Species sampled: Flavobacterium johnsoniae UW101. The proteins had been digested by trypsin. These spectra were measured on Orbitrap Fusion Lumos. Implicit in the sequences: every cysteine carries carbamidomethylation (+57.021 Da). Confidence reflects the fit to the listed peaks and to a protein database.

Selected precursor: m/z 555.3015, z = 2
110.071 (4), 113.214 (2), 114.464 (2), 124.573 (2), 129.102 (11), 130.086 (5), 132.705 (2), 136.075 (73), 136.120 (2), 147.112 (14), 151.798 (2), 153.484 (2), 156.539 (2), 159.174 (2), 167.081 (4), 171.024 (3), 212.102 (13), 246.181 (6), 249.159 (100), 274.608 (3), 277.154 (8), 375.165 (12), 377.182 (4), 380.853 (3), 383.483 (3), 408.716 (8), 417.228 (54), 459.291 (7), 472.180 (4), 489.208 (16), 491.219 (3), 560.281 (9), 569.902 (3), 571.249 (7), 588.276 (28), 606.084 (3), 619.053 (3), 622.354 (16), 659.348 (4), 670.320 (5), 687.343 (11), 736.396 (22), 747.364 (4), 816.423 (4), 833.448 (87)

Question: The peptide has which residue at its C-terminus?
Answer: Lysine, symbol K.

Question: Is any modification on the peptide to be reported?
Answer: None to report.

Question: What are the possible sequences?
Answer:
  YLPNYNVVK: high, 99%

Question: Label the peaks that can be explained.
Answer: 249.159 a2; 833.448 y7; 136.075 Imm-Y; 417.228 y7++; 588.276 internal PNYNV; 736.396 y6; 489.208 internal PNYN; 622.354 y5; 147.112 y1; 212.102 internal PN; 375.165 internal PNY; 129.102 y1-H2O; 687.343 internal PNYNVV; 408.716 y7-NH3++; 277.154 b2; 459.291 y4; 246.181 y2; 130.086 y1-NH3; 816.423 y7-NH3; 377.182 internal YNV